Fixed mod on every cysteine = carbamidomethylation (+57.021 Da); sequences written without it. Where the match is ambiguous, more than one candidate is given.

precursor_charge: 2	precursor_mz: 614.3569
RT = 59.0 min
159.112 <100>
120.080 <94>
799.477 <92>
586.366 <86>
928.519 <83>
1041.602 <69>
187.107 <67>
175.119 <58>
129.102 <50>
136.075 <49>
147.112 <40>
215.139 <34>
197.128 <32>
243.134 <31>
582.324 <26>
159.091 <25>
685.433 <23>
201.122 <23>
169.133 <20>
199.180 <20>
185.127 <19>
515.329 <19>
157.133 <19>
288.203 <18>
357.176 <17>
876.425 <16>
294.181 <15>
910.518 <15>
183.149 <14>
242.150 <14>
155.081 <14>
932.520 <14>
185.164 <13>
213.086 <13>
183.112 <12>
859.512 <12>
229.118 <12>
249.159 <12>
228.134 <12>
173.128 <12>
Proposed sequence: SVLENVANLLR [confident]
Explained intensity: 54% | Observed mass: 1226.699 Da | Stretches of unproven order: S1-V2, N8-L9
Marked peaks: 175.119 -> y1; 288.203 -> y2; 515.329 -> y4; 586.366 -> y5; 685.433 -> y6; 799.477 -> y7; 928.519 -> y8; 1041.602 -> y9; 187.107 -> b2; 159.112 -> a2; 215.139 -> internal LE-CO; 228.134 -> internal NL; 243.134 -> internal LE; 357.176 -> internal LEN

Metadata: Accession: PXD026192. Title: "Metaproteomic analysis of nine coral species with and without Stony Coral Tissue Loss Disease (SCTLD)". Experimental condition: organism: Meandrina meandrites; material: coral nubbin (tissue with skeleton). The sample was digested using trypsin. Data acquired on Orbitrap Fusion Lumos.